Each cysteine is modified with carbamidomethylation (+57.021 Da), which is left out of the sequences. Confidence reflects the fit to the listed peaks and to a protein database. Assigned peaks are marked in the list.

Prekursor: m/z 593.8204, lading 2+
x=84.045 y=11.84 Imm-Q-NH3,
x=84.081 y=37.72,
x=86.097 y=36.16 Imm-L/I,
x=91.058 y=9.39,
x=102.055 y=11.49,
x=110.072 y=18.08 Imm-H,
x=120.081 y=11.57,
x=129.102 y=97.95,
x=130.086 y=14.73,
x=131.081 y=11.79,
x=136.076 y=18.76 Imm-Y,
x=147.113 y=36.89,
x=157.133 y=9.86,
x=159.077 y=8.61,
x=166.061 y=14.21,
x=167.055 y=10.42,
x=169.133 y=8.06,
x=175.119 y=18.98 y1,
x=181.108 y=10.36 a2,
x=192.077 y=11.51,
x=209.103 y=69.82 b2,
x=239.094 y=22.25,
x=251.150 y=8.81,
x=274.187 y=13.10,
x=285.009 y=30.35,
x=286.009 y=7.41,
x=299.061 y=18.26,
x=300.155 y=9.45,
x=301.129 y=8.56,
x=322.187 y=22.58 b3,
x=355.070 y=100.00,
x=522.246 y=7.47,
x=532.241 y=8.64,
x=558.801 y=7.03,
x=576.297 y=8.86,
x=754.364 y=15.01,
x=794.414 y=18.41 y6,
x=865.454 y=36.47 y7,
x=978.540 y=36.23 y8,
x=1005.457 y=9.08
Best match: AHLASQYLQR [very likely, 90%]
Monoisotopic mass: 1185.6255 Da
Share of listed intensity explained: 34%
Protein: Polyadenylate-binding protein (100113726, A0A7M7J6Q0)
Residues: 378-387
Organism: Nasonia vitripennis
Precursor neutral mass: 1185.626 Da
Residues whose order the peaks leave open: A1-H2, S5-Q9

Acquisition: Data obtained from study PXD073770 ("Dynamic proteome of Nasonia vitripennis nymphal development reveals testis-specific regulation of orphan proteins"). Sample: Nasonia vitripennis. Protease: trypsin. MS/MS acquired on Q Exactive HF.